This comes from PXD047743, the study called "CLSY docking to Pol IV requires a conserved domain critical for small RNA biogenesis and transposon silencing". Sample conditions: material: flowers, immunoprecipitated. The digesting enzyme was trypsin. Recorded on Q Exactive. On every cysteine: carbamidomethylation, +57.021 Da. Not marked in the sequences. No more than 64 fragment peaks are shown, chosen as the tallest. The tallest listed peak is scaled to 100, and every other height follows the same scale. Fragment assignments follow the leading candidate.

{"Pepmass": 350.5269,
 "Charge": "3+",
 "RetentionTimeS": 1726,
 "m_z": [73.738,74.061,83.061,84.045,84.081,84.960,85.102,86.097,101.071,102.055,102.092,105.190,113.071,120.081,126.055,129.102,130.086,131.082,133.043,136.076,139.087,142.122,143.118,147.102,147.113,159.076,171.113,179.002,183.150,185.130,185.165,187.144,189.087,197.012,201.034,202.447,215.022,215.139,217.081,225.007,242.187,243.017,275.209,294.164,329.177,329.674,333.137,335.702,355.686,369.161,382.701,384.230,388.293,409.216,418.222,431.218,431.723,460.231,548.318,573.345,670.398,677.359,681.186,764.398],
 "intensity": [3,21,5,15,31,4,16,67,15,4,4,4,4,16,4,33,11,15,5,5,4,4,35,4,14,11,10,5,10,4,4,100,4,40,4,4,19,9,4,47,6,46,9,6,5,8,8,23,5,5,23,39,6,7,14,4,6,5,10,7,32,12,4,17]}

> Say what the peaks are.
147.113: y1+
74.061: y1++
275.209: y2+
388.293: y3+
548.318: y4+
677.359: y5+
764.398: y6+
382.701: y6++
418.222: y7++
215.139: b2+
129.102: y1-H2O+
130.086: y1-NH3+
409.216: y7-H2O++
187.144: a2+
84.045: Imm-E-H2O
84.081: Imm-K-NH3
86.097: Imm-L/I
102.055: Imm-E
133.043: Imm-C(cam)

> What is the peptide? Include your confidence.
TLASECLKK
Probability correct: 0.99

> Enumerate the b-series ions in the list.
b2.